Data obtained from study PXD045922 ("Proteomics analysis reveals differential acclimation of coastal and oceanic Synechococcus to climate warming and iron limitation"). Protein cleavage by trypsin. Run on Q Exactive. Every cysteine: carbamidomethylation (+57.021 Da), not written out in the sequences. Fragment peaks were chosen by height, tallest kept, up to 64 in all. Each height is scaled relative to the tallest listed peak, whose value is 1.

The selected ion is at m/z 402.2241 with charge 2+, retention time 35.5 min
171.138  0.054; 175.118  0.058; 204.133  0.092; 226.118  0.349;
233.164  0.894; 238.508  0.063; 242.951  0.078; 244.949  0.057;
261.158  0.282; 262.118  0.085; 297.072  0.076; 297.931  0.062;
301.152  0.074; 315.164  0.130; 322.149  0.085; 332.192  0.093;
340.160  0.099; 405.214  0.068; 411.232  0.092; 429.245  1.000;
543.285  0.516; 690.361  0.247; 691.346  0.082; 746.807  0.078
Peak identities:
- y_4, 429.245
- a_2, 233.164
- y_5, 543.285
- int. PQ, 226.118
- b_2, 261.158
- y_6, 690.361
- y_3-NH3, 315.164
- int. NPQ, 340.160
- y_3, 332.192
- y_2, 204.133
- y_4-H2O, 411.232
- int. FN, 262.118
Best hit: LFNPQGK
Estimated probability: 99%
Modifications: none | Mass error: -0.1 ppm | Measured neutral mass: 802.434 Da | Residues whose order the peaks leave open: G6-K7